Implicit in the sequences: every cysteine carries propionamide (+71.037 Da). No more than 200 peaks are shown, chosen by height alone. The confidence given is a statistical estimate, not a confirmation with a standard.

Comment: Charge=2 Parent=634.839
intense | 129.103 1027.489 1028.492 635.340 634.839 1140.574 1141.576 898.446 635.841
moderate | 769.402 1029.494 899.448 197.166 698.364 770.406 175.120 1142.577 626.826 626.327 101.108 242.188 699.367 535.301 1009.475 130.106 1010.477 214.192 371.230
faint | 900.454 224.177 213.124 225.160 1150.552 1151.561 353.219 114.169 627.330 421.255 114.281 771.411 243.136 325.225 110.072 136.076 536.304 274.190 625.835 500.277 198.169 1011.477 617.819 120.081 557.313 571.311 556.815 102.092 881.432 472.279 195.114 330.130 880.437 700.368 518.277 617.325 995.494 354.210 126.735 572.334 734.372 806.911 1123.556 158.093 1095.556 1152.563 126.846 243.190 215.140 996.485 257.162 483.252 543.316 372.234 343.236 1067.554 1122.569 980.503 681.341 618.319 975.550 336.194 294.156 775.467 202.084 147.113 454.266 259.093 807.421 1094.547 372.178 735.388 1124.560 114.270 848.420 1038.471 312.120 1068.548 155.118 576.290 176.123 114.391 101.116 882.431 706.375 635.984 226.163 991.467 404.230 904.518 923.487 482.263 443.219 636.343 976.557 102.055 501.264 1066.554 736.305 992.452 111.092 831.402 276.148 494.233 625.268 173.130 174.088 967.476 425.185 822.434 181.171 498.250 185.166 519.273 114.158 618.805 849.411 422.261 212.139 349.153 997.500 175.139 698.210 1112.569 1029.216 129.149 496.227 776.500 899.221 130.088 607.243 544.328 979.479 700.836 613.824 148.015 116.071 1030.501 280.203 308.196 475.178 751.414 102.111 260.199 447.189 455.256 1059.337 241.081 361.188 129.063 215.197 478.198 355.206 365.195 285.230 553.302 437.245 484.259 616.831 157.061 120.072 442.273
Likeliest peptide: KIEEAYNFVR
Est. probability: 0.99
Calculated monoisotopic mass: 1267.6561 Da; Explained intensity: 77%; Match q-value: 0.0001; Protein: Small ribosomal subunit protein uS2 (rpsB, A0A1M6B2R9); Measured neutral mass: 1267.663 Da
Fragment assignments: 101.108 is a1, 102.055 is immonium E, 120.081 is immonium F, 136.076 is immonium Y, 158.093 is y1-NH3, 175.120 is y1, 176.123 is y1 isotope, 214.192 is a2, 215.140 is IE-CO internal, 215.197 is a2 isotope, 224.177 is b2-H2O, 225.160 is b2-NH3, 226.163 is b2-NH3 isotope, 241.081 is EE-H2O internal, 242.188 is b2, 243.136 is IE internal, 243.190 is b2 isotope, 257.162 is y2-NH3, 259.093 is EE internal, 274.190 is y2, 312.120 is EEA-H2O internal, 330.130 is EEA internal, 343.236 is a3, 349.153 is AYN internal, 353.219 is b3-H2O, 361.188 is NFV internal, 371.230 is b3, 372.178 is IEE internal, 372.234 is b3 isotope, 404.230 is y3-NH3, 421.255 is y3, 422.261 is y3 isotope, 425.185 is YNF internal, 443.219 is IEEA internal, 472.279 is a4, 478.198 is EAYN internal, 482.263 is b4-H2O, 483.252 is b4-NH3, 484.259 is b4-NH3 isotope, 498.250 is b8++, 500.277 is b4, 518.277 is y4-NH3, 535.301 is y4, 536.304 is y4 isotope, 543.316 is a5, 553.302 is b5-H2O, 571.311 is b5, 625.835 is prec-H2O++, 626.327 is prec-NH3++, 626.826 is prec-NH3++ isotope, 627.330 is prec-NH3++ 2nd isotope, 634.839 is prec++, 635.340 is prec++ isotope, 635.841 is prec++ 2nd isotope, 636.343 is prec++ 3rd isotope, 681.341 is y5-NH3, 698.364 is y5, 699.367 is y5 isotope, 700.368 is y5 2nd isotope, 706.375 is a6, 734.372 is b6, 769.402 is y6, 770.406 is y6 isotope, 771.411 is y6 2nd isotope, 848.420 is b7, 880.437 is y7-H2O, 881.432 is y7-H2O isotope, 882.431 is y7-H2O 2nd isotope, 898.446 is y7, 899.448 is y7 isotope, 900.454 is y7 2nd isotope, 995.494 is b8, 1009.475 is y8-H2O, 1010.477 is y8-H2O isotope, 1011.477 is y8-H2O 2nd isotope, 1027.489 is y8, 1028.492 is y8 isotope, 1029.494 is y8 2nd isotope, 1030.501 is y8 3rd isotope, 1094.547 is b9, 1122.569 is y9-H2O, 1123.556 is y9-NH3, 1124.560 is y9-NH3 isotope, 1140.574 is y9, 1141.576 is y9 isotope, 1142.577 is y9 2nd isotope

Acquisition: This one is from Desulfofundulus sp. TPOSR. Conditions of this sample: strain: TPOSR (DSM 110707); genome: GCF_011393055.1; material: cells; treatment: lactate (20 mM) as electron donor; time: mid-exponential phase. Enzyme: trypsin. Tandem mass spectra were obtained on Orbitrap Exploris 480 by means of HCD fragmentation.